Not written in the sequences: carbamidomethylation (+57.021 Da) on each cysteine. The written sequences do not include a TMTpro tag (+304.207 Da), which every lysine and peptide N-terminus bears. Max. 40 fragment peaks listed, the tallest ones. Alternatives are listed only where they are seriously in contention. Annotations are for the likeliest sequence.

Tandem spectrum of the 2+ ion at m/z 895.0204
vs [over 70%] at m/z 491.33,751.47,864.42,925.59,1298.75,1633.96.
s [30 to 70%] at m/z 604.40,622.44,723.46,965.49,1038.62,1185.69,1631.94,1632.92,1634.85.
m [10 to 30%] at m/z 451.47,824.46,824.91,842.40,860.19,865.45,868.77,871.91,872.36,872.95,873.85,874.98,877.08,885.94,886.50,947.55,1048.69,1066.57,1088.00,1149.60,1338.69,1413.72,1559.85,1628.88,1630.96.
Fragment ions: y1+ +K (451.47), y3+ +GN (622.44), y4+ +T (723.46), y5+ +T (824.46), y6+ +T (925.59), y7+ +I (1038.62), y8+ +F (1185.69), y9+ +I (1298.75), y10+ +D (1413.72), b2+ +AD (491.33), b3+ +I (604.40), b4+ +F (751.47), b5+ +I (864.42), b6+ +T (965.49), b7+ +T (1066.57), b10+ +TGN (1338.69), b6-H2O+ (947.55), b7-H2O+ (1048.69), b8-H2O+ (1149.60), prec-H2O++ (885.94), b5+ 13C (865.45)
Top candidate: ADIFITTTGNK
Certainty: moderate
Runners-up: ADLFITTTGNK (very weak)
Mass alone cannot separate the I and L versions.

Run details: The origin of the sample is Streptomyces formicae. Digestion of the proteins employed trypsin. Mass spectrometer: Orbitrap Eclipse. Fragmentation method: CID. The fragment scans are low resolution (about ±0.5 m/z).